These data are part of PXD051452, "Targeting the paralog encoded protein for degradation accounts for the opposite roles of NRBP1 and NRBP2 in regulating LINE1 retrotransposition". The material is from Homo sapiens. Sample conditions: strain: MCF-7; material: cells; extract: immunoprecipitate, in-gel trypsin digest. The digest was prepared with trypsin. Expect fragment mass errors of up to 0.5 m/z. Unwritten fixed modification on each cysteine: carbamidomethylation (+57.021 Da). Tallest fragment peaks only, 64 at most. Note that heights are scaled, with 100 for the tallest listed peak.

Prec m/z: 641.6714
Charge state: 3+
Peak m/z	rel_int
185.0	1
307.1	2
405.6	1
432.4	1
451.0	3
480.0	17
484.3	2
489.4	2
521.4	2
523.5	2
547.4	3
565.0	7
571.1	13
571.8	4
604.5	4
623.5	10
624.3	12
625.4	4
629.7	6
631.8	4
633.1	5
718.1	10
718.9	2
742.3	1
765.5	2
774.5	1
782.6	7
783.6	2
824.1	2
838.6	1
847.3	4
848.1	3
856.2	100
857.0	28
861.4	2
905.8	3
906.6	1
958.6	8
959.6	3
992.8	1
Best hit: LVFENLNTDKLNSIM[+15.9949]R - fairly high
PTMs: oxidation on M15
Share of listed intensity explained: 49%
Bond coverage: 6 of 15
Protein: Isoform 2 of TSC22 domain family protein 3 (TSC22D3, Q99576-3)
Protein positions: 55-70
Precursor neutral mass: 1921.992 Da
Residues the ladder does not order: N5-L6, T8-R16
Annotated peaks:
547.4 y9^2
571.1 y14^3
604.5 y10^2
718.1 y12^2
782.6 y13^2
856.2 y14^2
905.8 y15^2